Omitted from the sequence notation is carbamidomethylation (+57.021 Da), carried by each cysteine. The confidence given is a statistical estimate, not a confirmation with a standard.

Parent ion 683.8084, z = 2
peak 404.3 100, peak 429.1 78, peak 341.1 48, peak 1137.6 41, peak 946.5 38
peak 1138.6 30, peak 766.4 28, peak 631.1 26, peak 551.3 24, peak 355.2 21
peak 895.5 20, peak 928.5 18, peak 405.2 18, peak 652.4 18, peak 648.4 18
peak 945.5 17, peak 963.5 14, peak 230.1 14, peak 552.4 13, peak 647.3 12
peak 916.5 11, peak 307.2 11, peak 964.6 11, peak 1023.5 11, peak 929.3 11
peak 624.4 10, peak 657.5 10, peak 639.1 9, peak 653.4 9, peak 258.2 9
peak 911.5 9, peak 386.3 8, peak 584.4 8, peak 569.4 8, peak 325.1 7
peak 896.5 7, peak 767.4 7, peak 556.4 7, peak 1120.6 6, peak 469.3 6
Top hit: TQNQENTFPCK
Confidence: 0.99
Theoretical neutral mass: 1365.5983 Da
Matched intensity: 59%
Bonds covered: 8 of 10
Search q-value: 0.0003
Protein: Mitotic deacetylase-associated SANT domain protein (MIDEAS, Q6PJG2)
Protein positions: 1031-1041
Observed mass: 1365.602 Da
Labelled peaks:
ion	m/z
b2+	230.1
y2+	307.2
y3-H2O+	386.3
y3+	404.3
y3+ isotope	405.2
y4+	551.3
y9++	569.4
b5-NH3+	584.4
y10-H2O++	624.4
y5+	652.4
y5+ isotope	653.4
y6+	766.4
y6+ isotope	767.4
y7+	895.5
y7+ isotope	896.5
b8-H2O+	945.5
b8-NH3+	946.5
b8+	963.5
b8+ isotope	964.6
y8+	1023.5
y9-NH3+	1120.6
y9+	1137.6
y9+ isotope	1138.6

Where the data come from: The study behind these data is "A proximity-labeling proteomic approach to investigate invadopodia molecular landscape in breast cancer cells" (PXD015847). Sample: Homo sapiens. Sample details: strain: MDA-MB-231; material: cells; extract: avidin pulldown of biotinylated proteins. For digestion, trypsin was used. These spectra were measured on LTQ Orbitrap Velos. MS2 resolution: low (0.5 m/z tolerance).